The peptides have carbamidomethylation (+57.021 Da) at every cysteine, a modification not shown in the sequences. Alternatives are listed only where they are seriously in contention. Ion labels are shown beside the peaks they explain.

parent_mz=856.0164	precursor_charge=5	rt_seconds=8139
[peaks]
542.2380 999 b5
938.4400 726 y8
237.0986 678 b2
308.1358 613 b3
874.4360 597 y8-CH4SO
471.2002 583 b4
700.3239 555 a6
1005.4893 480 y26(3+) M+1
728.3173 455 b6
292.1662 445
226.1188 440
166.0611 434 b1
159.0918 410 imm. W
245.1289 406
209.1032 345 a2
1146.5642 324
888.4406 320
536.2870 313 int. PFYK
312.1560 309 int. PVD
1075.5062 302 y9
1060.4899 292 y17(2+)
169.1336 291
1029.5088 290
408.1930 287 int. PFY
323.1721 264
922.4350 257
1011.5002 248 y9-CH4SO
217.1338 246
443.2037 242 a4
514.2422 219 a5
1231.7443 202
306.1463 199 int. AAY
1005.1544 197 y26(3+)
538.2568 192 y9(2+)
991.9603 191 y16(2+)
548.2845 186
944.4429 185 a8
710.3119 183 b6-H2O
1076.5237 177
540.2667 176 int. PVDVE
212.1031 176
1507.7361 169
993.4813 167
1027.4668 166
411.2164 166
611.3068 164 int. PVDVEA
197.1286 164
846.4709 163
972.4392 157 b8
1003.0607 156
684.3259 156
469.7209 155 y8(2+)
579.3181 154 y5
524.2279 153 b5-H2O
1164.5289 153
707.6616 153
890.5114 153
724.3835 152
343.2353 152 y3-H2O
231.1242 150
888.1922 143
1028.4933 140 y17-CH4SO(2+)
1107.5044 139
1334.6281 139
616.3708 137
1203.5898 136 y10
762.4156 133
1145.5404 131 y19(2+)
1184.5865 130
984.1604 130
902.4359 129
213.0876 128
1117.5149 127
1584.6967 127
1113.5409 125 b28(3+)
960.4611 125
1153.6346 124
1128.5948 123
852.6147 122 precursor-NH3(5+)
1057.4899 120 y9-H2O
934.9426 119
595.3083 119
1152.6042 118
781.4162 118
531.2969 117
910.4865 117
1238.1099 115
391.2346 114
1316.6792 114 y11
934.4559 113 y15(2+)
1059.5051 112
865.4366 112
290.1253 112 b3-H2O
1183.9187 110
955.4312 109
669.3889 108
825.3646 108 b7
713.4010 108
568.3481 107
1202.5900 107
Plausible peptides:
1. (+27.99)-HAAYAWPFYKPVDVEALGLHDYCDIIKHPM(+15.99)DMSTIK 55%
2. (+27.99)-HAAYAWPFYKPVDVEALGLHDYCDIIKHPMDM(+15.99)STIK 35%
The peaks do not settle the modification site.
Organism: Homo sapiens
Measured neutral mass: 4275.046 Da

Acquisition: Organism(s): Homo sapiens. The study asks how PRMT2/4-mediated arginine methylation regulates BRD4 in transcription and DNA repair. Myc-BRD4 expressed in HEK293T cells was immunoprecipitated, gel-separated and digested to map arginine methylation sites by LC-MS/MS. Recorded for this sample: strain: HEK293T; material: Myc-BRD4 immunoprecipitate gel band; genotype: overexpression of Myc-BRD4. Digestion was done with trypsin. Spectra were acquired by HCD fragmentation; the instrument was Orbitrap Fusion Lumos.